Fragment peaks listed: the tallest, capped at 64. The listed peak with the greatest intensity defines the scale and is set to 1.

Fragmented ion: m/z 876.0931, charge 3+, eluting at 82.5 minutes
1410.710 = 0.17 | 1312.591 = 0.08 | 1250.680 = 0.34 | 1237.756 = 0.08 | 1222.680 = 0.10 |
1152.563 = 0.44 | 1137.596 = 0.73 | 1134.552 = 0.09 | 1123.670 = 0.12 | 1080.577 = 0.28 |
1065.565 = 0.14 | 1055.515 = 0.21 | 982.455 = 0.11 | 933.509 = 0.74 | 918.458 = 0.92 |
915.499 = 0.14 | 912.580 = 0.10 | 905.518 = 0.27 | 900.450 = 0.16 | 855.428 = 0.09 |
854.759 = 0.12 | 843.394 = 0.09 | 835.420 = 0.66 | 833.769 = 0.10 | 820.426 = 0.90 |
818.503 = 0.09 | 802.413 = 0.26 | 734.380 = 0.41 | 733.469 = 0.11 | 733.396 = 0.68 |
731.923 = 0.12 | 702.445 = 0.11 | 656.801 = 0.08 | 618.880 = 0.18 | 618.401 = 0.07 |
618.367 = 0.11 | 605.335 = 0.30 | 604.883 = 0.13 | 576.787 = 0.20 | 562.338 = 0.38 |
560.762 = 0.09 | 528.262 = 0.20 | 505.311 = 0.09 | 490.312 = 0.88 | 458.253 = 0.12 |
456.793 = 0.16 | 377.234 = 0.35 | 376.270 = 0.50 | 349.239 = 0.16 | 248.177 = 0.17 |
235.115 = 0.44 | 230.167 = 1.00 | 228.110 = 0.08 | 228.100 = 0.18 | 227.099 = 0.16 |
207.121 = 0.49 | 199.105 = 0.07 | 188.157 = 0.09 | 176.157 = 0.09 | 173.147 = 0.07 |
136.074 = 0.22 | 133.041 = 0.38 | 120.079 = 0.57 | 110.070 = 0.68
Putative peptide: [TMT6plex]-FIQDSIFGLC[Carbamidomethyl]PHM[Oxidation]TEDNK[TMT6plex]
Confidence: confident, 99%
Modifications: a TMT 6/10/11-plex tag on the N-terminus, carbamidomethylation on C10, oxidation on M13 and a TMT 6/10/11-plex tag on K18
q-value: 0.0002
Taxon: Mus musculus
Ion assignments: 230.17 tag ion, 918.46 y6-CH4SO, 820.43 b5, 490.31 y2, 933.51 b6, 1137.60 b8, 733.40 b4, 110.07 H immonium, 835.42 y5, 120.08 F immonium, 376.27 y1, 207.12 internal PH-CO, 235.12 internal PH, 1152.56 y8-CH4SO, 734.38 y4, 133.04 C(cam) immonium, 377.23 b1, 1250.68 b9, 605.34 y3, 1080.58 b7, 905.52 a6, 802.41 b5-H2O, 1055.52 y7-CH4SO, 1410.71 b10, 349.24 a1, 915.50 b6-H2O, 854.76 parent-CH4SO+++, 618.37 b3, 982.46 y6, 1222.68 a9, 1312.59 y9-CH4SO

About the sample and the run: Species: Mus musculus. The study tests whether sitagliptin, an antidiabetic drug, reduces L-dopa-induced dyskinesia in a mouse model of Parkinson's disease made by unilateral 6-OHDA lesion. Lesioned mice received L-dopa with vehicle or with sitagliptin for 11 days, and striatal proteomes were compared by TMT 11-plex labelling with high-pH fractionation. Sample details: run type: fraction series; material: striatum; mixed conditions: vehicle + L-dopa and sitagliptin + L-dopa; fraction: fraction 09. The sample was digested using trypsin. These are HCD spectra acquired on Orbitrap Exploris 240.